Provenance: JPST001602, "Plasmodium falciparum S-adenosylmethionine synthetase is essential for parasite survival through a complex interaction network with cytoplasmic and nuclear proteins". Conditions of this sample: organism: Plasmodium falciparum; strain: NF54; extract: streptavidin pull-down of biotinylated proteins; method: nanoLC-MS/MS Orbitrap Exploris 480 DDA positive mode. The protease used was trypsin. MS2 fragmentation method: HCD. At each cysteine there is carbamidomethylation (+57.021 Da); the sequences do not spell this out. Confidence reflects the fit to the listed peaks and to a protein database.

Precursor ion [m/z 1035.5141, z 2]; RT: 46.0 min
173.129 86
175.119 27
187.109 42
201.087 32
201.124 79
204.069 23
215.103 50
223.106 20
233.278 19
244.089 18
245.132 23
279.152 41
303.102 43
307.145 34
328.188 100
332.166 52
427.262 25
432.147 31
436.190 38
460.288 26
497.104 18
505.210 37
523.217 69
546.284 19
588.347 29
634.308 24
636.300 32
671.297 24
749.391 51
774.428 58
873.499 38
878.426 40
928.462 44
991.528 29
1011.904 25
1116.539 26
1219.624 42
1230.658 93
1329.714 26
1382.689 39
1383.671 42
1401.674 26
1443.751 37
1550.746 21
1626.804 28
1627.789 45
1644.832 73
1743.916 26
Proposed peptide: SIMLNEYDLLEILSCEK [very strong]
Mass error: +3.7 ppm; Bond coverage: 10 of 16; Measured neutral mass: 2069.014 Da
Ion assignments: 173.129 (a2) | 201.124 (b2) | 523.217 (y4) | 332.166 (b3) | 749.391 (y6) | 1219.624 (y10) | 878.426 (y7) | 1382.689 (y11) | 436.190 (y3) | 505.210 (y4-H2O) | 636.300 (y5) | 991.528 (y8) | 671.297 (b6-NH3)
Likely also present: DVIVSNNVEDIVWQAITR (2+, m/z 1036.05): 175.119 (y1) | 215.103 (b2) | 328.188 (b3) | 460.288 (y4) | 588.347 (y5) | 774.428 (y6) | 873.499 (y7) | 1230.658 (y10) | 1329.714 (y11) | 1644.832 (y14) | 1743.916 (y15)